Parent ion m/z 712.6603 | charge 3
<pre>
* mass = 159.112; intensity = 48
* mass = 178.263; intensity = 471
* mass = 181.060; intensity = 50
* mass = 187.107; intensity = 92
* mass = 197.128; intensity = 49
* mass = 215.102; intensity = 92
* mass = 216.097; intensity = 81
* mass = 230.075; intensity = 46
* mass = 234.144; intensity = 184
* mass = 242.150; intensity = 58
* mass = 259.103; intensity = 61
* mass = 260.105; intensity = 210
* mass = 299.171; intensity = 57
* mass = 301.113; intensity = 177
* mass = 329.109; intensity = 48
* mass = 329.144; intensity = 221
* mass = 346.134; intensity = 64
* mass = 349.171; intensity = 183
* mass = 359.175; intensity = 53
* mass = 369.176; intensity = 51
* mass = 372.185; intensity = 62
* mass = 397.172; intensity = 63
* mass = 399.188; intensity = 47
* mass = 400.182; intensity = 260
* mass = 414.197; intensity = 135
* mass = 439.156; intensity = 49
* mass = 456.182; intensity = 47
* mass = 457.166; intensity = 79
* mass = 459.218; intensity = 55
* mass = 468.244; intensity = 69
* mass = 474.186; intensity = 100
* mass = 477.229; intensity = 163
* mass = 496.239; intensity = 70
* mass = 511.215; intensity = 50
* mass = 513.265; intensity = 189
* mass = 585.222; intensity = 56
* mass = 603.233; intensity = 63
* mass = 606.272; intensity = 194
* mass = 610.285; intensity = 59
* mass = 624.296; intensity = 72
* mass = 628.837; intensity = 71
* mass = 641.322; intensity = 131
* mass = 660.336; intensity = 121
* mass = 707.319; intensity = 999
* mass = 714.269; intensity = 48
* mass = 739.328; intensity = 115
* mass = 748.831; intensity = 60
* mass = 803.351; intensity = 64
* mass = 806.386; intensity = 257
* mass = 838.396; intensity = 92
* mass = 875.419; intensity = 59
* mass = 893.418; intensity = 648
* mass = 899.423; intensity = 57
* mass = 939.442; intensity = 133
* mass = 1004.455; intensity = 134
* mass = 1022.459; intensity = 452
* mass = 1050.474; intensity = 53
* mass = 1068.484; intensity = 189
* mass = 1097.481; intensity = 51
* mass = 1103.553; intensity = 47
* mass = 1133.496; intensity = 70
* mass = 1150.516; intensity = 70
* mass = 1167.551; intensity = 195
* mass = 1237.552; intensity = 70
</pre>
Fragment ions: 234.14 = y2, 349.17 = y3, 477.23 = y4, 606.27 = y5, 707.32 = y6, 806.39 = y7, 893.42 = y8, 1022.46 = y9, 1150.52 = y10, 1237.55 = y11, 329.14 = b3, 400.18 = b4, 513.27 = b5, 641.32 = b6, 899.42 = b9, 459.22 = y4-H2O, 1004.46 = y9-H2O, 1133.50 = y10-NH3, 739.33 = y14-H2O 2+, 803.35 = y15-H2O 2+, 624.30 = b6-NH3, 1097.48 = b11-NH3, 372.19 = a4, 1068.48 = precursor 2+, 159.11 = int. SV-CO, 187.11 = int. SV, 216.10 = int. QS, 242.15 = int. LQ, 259.10 = int. SGN, 346.13 = int. SGNS
Potential peptides:
1. [+57.0215]-VDGALQSGNSQESVTEQDSK | 55%
2. VD[+57.0215]GALQSGNSQESVTEQDSK | 10%
The site of the modification is ambiguous.
Observed mass: 2134.959 Da

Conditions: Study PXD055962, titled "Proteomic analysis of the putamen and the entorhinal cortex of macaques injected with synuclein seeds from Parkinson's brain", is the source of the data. Sample conditions: organism: Papio (baboon). Enzyme used for proteolysis: trypsin. MS instrument: Orbitrap Fusion Lumos | fragmentation: HCD.